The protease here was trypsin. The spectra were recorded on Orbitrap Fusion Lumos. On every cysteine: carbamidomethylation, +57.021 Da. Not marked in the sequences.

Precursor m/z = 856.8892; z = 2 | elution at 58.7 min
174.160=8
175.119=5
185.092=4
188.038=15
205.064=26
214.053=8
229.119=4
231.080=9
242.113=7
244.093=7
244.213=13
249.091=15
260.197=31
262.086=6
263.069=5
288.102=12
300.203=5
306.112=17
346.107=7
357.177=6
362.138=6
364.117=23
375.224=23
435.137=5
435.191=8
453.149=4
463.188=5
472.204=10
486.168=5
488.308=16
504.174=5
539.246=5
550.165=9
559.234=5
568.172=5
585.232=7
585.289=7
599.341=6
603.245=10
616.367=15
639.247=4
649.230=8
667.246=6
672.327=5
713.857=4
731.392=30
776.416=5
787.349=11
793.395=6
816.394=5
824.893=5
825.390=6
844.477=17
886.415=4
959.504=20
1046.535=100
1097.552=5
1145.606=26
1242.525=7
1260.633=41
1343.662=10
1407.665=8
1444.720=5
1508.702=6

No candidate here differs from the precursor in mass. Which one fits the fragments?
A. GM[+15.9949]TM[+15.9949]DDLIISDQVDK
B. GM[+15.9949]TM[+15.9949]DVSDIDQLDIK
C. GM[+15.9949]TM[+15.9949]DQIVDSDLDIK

The answer is B.

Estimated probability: 0.99
Marked peaks:
- 205.064: b2+
- 229.119: DI internal
- 231.080: M[+15.9949]T-H2O internal
- 242.113: b3-CH4SO+
- 244.093: DQ internal
- 249.091: M[+15.9949]T internal
- 260.197: y2+
- 263.069: M[+15.9949]D internal
- 288.102: b3-H2O+
- 306.112: b3+
- 346.107: TM[+15.9949]D-H2O internal
- 357.177: IDQ internal
- 362.138: M[+15.9949]DV internal
- 364.117: TM[+15.9949]D internal
- 375.224: y3+
- 435.137: b4-H2O+
- 453.149: b4+
- 463.188: TM[+15.9949]DV internal
- 472.204: DIDQ internal
- 488.308: y4+
- 504.174: b5-CH4SO+
- 550.165: b5-H2O+
- 568.172: b5+
- 599.341: y5-NH3+
- 603.245: b6-CH4SO+
- 616.367: y5+
- 639.247: a6+
- 649.230: b6-H2O+
- 667.246: b6+
- 731.392: y6+
- 824.893: prec-CH4SO++
- 825.390: prec-CH4SO++ 13C
- 844.477: y7+
- 959.504: y8+
- 1046.535: y9+
- 1145.606: y10+
- 1260.633: y11+
- 1343.662: y12-CH4SO+
- 1407.665: y12+
- 1444.720: y13-CH4SO+
- 1508.702: y13+